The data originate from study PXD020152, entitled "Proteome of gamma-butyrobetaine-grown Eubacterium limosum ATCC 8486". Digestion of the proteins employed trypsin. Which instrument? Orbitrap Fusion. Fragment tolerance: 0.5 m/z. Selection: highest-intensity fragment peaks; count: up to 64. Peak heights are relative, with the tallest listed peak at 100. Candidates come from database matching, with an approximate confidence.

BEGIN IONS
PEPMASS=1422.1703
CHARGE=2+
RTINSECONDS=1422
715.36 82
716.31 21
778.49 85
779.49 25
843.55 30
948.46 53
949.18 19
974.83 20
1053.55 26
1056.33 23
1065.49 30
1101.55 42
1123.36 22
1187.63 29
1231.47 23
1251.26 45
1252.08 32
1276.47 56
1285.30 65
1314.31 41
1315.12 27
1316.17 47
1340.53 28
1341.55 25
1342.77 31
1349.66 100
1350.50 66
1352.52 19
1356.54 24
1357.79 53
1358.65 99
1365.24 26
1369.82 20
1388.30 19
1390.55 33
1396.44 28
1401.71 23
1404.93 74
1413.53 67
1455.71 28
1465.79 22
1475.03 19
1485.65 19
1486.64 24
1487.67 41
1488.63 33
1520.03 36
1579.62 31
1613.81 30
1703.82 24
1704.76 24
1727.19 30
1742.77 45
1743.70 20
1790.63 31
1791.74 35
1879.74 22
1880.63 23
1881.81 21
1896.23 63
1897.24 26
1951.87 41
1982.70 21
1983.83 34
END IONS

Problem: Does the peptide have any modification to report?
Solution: Modifications to report: none.

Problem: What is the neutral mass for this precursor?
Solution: First m/z − 1.00728, then × 2: 2842.326 Da.

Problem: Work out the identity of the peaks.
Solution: y7 778.49, y10 1101.55, y12 1358.65, y13 1487.67, y15 1703.82, y16 1790.63, y19 2+ 1065.49, y22 2+ 1251.26, b6 715.36, b7 843.55, b9 1053.55, b12 1356.54, b13 1485.65, b14 1613.81, b15 1742.77, b16 1879.74, b22 2+ 1285.30, parent-H2O 2+ 1413.53, b6 M+1 716.31, y7 M+1 779.49, y13 M+1 1488.63, y15 M+1 1704.76, b15 M+1 1743.70, y16 M+1 1791.74, b16 M+1 1880.63

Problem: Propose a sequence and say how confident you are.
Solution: VNEKEDKPLSSEEQEHADEVQFGAK
Conf.: almost certain, 99%
Not ruled out: none close